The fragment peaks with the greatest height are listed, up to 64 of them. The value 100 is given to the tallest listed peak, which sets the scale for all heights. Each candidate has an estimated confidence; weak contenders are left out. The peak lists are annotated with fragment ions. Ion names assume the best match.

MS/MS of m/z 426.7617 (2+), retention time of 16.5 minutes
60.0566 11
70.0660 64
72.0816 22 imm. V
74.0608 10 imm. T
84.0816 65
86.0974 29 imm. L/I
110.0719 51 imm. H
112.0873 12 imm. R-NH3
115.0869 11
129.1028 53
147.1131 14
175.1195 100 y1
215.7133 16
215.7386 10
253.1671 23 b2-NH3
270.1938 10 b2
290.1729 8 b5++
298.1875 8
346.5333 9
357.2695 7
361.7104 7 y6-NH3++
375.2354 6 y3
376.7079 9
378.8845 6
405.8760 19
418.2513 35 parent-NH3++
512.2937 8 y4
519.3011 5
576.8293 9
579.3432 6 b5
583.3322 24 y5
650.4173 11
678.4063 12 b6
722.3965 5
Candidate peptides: {"LRAHTVR": "almost certain, 99%"}
Modifications: none | Chemical formula: C36H65N15O9 | Theoretical neutral mass: 851.5090 Da | Precursor error: -0.1 ppm | Cleavages seen: 5 of 6 | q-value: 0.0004 | Source protein: Myc-associated zinc finger protein (Maz, P56671) | Residues: 381-387 | Organism: Mus musculus | Precursor neutral mass: 851.509 Da

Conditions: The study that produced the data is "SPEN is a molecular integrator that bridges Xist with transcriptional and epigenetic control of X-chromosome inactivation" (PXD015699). Organism of origin: Mus musculus. Recorded for this sample: material: nuclear extract; extract: GFP-trap immunoprecipitate. Enzyme: trypsin. MS instrument: Q Exactive HF-X | fragmentation: HCD.